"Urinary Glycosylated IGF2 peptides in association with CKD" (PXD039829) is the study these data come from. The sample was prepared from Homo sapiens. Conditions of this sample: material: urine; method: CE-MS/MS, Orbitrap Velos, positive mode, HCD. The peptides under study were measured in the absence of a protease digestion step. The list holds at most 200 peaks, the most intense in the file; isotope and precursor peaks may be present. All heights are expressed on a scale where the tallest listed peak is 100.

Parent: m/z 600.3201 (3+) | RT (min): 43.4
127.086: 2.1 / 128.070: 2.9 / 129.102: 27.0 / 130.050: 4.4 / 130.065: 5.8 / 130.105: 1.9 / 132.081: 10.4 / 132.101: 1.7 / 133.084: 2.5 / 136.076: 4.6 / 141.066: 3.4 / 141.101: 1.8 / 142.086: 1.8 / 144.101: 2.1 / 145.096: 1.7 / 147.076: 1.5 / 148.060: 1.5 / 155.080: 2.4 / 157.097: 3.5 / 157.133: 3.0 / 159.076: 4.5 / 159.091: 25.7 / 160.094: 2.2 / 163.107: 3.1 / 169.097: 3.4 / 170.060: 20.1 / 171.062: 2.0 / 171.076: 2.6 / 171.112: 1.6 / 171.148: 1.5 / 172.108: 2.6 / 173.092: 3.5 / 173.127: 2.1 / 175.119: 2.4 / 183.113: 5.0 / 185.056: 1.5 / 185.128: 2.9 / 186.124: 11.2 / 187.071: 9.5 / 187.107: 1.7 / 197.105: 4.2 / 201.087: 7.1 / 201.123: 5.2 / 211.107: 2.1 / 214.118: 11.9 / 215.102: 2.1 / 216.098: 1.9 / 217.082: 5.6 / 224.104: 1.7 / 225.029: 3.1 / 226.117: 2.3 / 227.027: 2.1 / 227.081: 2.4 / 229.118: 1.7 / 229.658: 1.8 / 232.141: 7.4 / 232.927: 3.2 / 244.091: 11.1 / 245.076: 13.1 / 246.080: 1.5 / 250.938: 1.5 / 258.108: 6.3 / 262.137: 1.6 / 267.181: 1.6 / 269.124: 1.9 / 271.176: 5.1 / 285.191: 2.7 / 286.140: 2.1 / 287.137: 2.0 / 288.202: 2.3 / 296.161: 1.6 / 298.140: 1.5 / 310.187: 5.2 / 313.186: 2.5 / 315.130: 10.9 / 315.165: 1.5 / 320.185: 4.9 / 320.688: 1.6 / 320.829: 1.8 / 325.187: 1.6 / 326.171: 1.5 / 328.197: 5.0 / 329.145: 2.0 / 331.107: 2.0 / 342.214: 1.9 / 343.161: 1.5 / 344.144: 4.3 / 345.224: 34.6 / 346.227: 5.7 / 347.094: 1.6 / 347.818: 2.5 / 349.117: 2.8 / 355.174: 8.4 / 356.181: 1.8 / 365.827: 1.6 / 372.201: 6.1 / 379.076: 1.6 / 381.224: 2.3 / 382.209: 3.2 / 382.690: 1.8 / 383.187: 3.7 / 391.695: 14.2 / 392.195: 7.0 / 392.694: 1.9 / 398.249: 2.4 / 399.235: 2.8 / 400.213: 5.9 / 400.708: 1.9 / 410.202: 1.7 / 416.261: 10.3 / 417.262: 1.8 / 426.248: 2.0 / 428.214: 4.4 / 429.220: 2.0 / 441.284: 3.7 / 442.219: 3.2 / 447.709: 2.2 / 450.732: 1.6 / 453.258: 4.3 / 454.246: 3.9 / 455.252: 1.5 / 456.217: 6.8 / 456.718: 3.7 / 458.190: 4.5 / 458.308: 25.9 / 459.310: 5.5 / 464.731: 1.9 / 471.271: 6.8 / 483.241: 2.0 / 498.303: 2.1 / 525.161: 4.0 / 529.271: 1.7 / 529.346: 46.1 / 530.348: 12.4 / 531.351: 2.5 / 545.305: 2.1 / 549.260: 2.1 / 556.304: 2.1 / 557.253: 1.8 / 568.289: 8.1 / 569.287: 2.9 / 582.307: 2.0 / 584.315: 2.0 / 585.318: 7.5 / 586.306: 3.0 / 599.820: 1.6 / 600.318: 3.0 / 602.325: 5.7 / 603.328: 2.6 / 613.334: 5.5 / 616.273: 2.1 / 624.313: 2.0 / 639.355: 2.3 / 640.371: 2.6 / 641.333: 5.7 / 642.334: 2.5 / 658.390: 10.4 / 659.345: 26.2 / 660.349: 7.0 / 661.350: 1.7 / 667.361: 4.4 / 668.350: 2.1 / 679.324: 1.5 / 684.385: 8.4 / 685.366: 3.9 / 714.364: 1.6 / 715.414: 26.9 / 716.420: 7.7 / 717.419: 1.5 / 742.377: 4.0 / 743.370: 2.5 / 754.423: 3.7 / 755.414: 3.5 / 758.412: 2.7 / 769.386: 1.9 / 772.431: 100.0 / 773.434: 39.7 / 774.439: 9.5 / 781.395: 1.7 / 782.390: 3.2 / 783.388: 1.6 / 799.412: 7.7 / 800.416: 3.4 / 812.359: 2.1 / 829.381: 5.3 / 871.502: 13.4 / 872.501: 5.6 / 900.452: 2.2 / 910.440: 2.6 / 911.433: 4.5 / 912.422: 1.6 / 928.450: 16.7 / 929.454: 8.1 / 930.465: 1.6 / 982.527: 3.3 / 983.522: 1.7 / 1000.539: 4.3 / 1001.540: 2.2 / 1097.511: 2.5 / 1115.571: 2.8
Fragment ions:
132.101,y1
288.202,y2
345.224,y3
458.308,y4
229.658,y4^2+
529.346,y5
658.390,y6
715.414,y7
772.431,y8
871.502,y9
1000.539,y10
1115.571,y11
372.201,b3
471.271,b4
585.318,b5
684.385,b6
799.412,b7
400.213,b7^2+
928.450,b8
464.731,b8^2+
271.176,y2-NH3
328.197,y3-NH3
441.284,y4-NH3
640.371,y6-H2O
754.423,y8-H2O
755.414,y8-NH3
982.527,y10-H2O
355.174,b3-NH3
453.258,b4-H2O
454.246,b4-NH3
568.289,b5-NH3
667.361,b6-NH3
781.395,b7-H2O
782.390,b7-NH3
391.695,b7-NH3^2+
910.440,b8-H2O
911.433,b8-NH3
456.217,b8-NH3^2+
900.452,a8
600.318,p^3+
129.102,int(VG-CO)
157.097,int(VG)
157.133,int(AL-CO)
159.076,int(GE-CO)
171.112,int(LG)
173.092,int(EA-CO)
185.128,int(AL)
186.124,int(GK)
187.071,int(GE)
187.107,int(VD-CO)
201.087,int(EA)
201.123,int(EV-CO)
211.107,int(EV-H2O)
214.118,int(VN)
215.102,int(VD)
217.082,int(DE-CO)
229.118,int(EV)
244.091,int(GGE)
245.076,int(DE)
258.108,int(GEA)
285.191,int(GKV)
286.140,int(EVG)
313.186,int(VNV)
315.130,int(GGEA)
329.145,int(NVD)
342.214,int(KVN)
343.161,int(EVGG)
344.144,int(VDE)
398.249,int(ALGR)
399.235,int(GKVN)
428.214,int(VNVD)
458.190,int(NVDE)
159.091,immonium W
130.105,int(VG-CO) iso1
160.094,immonium W iso1
246.080,int(DE) iso1
346.227,y3 iso1
356.181,b3-NH3 iso1
392.195,b7-NH3^2+ iso1
392.694,b7-NH3^2+ iso2
429.220,int(VNVD) iso1
455.252,b4-NH3 iso1
456.718,b8-NH3^2+ iso1
459.310,y4 iso1
530.348,y5 iso1
531.351,y5 iso2
569.287,b5-NH3 iso1
716.420,y7 iso1
717.419,y7 iso2
773.434,y8 iso1
774.439,y8 iso2
783.388,b7-NH3 iso1
800.416,b7 iso1
872.501,y9 iso1
929.454,b8 iso1
930.465,b8 iso2
983.522,y10-H2O iso1
1001.540,y10 iso1
Hits:
1. WGKVNVDEVGGEALGRL (secure)
Modified residues: none; Elemental formula: C79H127N23O25; Calculated mass: 1797.9373 Da; Intensity explained: 70%; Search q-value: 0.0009; Species: Homo sapiens; Precursor neutral mass: 1797.938 Da; Order not shown by the fragments: W1-K3